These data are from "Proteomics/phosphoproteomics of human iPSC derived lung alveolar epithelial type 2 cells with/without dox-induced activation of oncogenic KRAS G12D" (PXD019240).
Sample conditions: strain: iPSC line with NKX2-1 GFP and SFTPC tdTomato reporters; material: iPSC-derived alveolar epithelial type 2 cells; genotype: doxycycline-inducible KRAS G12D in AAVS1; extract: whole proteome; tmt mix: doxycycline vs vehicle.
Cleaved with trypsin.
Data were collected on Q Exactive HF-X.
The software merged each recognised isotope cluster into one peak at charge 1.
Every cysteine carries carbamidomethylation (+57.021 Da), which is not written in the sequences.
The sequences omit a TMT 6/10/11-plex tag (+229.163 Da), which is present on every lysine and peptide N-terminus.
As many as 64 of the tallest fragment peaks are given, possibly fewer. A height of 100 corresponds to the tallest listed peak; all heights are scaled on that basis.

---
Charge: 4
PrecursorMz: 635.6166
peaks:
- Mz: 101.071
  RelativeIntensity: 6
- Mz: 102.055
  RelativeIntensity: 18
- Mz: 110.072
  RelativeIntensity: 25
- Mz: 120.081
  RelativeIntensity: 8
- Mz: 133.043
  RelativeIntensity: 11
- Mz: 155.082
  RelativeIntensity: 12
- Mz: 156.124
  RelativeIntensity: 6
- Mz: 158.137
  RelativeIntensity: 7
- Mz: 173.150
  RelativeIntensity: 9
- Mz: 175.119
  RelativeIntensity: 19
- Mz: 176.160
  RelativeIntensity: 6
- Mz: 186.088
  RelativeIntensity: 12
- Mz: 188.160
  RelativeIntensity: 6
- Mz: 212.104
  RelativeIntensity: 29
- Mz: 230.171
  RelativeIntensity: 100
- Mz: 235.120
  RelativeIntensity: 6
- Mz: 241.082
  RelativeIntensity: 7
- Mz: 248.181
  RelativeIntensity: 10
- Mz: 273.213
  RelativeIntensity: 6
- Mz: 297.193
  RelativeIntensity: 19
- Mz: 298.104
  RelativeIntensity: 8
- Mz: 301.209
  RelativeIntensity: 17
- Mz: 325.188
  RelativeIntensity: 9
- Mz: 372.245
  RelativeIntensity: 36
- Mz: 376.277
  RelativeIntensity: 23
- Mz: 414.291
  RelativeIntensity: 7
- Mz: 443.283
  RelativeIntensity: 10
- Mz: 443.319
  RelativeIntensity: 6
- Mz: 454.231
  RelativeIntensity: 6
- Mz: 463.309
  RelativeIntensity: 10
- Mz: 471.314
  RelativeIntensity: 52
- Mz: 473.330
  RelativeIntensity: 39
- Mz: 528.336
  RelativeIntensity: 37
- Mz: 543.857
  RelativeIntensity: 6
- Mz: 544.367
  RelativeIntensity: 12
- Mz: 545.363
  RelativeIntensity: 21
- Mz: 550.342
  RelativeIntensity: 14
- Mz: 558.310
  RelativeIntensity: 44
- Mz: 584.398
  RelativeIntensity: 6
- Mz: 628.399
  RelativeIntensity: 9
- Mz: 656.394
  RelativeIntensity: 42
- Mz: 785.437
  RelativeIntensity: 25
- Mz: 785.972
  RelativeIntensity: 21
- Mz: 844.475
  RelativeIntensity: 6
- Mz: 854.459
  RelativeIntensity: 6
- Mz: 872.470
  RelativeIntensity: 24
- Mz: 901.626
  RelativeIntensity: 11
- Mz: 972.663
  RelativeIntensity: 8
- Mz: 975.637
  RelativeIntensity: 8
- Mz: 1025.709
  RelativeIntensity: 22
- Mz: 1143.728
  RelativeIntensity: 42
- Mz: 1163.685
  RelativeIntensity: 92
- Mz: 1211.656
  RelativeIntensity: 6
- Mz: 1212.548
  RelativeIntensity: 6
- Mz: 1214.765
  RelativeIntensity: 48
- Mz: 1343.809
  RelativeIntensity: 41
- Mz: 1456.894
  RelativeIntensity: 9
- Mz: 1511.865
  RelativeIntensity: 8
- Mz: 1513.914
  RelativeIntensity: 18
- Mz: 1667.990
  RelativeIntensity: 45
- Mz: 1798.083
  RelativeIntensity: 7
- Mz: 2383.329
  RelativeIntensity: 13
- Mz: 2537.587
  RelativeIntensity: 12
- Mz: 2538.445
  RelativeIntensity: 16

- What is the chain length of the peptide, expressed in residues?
  Residue count: 20.

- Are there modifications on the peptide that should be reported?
  No, there is none to report.

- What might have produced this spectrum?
  * AAVGQESPGGLEAGNAKAPK [almost certain]

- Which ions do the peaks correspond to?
  101.071 -> Imm-Q, 102.055 -> Imm-E, 155.082 -> int PG, 186.088 -> int GQ, 212.104 -> int PGG, 230.171 -> cleaved tag, 273.213 -> a1, 301.209 -> b1, 325.188 -> int PGGL, 372.245 -> b2, 376.277 -> y1, 443.319 -> a3, 454.231 -> int PGGLE, 471.314 -> b3, 473.330 -> y2, 528.336 -> b4, 543.857 -> y6^2+, 544.367 -> y3, 628.399 -> a5, 656.394 -> b5, 785.437 -> b6, 785.972 -> y12^2+, 844.475 -> a7, 854.459 -> b7-18, 872.470 -> b7, 901.626 -> y4, 972.663 -> y5, 1143.728 -> y7, 1214.765 -> y8, 1343.809 -> y9, 1456.894 -> y10, 1513.914 -> y11, 1667.990 -> y13

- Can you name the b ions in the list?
  b1, b2, b3, b4, b5, b6 and b7.

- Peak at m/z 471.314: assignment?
  m/z 471.314 is b3: the first 3 residues (AAV), charge 1+.